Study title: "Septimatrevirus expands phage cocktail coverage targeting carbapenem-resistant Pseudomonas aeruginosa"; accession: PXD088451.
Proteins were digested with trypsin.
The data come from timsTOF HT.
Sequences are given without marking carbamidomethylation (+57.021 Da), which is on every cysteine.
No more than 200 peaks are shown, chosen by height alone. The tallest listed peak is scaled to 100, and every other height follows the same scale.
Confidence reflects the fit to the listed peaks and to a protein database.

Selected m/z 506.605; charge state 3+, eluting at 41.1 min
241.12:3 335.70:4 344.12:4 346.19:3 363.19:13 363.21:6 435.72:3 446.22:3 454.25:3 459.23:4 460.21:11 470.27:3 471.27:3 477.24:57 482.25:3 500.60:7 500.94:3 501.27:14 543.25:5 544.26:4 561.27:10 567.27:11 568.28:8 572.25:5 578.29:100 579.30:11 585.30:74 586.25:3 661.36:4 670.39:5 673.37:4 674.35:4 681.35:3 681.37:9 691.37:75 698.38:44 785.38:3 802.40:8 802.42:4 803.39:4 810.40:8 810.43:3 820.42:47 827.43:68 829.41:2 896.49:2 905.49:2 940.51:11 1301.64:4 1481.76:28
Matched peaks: 344.12 = int. NND | 346.19 = y6++ | 459.23 = y4-H2O+ | 460.21 = y4-NH3+ | 470.27 = b4+ | 477.24 = y4+ | 500.60 = parent-H2O+++ | 500.94 = parent-H2O+++ isotope | 561.27 = y5-NH3+ | 578.29 = y5+ | 585.30 = b5+ | 670.39 = a6+ | 673.37 = y6-H2O+ | 674.35 = y6-NH3+ | 681.35 = b6-NH3+ | 691.37 = y6+ | 698.38 = b6+ | 802.40 = y7-H2O+ | 803.39 = y7-NH3+ | 810.40 = b7-NH3+ | 820.42 = y7+ | 827.43 = b7+ | 940.51 = b8+
Shortlist:
1. KLNNDIELTNSTR (99%)
Modified residues: none
Calculated monoisotopic mass: 1516.7845 Da
Intensity explained: 77%
Backbone bonds with an ion: 6 of 12
Residues the ladder does not order: K1-N4, N10-R13